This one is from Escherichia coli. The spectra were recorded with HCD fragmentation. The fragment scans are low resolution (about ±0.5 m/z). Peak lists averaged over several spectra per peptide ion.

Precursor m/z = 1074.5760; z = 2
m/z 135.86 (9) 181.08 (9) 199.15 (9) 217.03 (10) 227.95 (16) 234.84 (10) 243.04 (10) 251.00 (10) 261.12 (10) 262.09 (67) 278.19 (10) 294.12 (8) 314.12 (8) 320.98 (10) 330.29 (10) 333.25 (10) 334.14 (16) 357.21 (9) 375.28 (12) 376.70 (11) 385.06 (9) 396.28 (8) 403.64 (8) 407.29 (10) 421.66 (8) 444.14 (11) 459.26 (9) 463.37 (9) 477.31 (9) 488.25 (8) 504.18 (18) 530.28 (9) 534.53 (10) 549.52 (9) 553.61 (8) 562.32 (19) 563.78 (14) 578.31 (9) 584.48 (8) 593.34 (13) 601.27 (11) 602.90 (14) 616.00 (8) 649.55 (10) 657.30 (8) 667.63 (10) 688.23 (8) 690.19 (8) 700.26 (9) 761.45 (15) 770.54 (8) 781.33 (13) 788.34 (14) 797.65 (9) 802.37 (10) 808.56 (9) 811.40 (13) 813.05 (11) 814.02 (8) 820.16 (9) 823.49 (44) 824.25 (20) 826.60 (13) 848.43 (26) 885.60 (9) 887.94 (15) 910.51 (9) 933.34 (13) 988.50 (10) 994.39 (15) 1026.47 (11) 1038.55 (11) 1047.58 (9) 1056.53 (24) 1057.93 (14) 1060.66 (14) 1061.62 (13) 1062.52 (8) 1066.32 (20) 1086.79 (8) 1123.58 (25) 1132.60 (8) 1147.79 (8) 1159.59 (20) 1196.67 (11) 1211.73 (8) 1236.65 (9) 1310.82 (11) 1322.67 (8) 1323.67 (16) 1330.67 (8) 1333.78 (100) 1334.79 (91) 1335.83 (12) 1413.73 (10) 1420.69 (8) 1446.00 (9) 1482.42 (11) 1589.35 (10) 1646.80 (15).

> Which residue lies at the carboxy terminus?
R = arginine.

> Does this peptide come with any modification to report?
No.

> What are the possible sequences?
FNLEPTLPLPHQVITDGTR (high, 99%)

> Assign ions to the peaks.
1333.78 -> y12 | 1334.79 -> y12 isotope | 262.09 -> b2 | 1123.58 -> y10 | 562.32 -> y10++ | 504.18 -> b4 | 761.45 -> y7 | 375.28 -> b3 | 1026.47 -> y9 | 601.27 -> b5 | 333.25 -> y3 | 357.21 -> b3-H2O | 1236.65 -> y11

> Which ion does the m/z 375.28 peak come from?
Peak at m/z 375.28, assigned b3: the first 3 residues (FNL), charge 1+.

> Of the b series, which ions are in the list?
b2, b3, b4 and b5.

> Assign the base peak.
The m/z 1333.78 peak is y12, meaning the last 12 residues (PLPHQVITDGTR), charge 1+.

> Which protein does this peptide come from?
Aerobic respiration control sensor protein ArcB (arcB, P0AEC3), residues 380 to 398.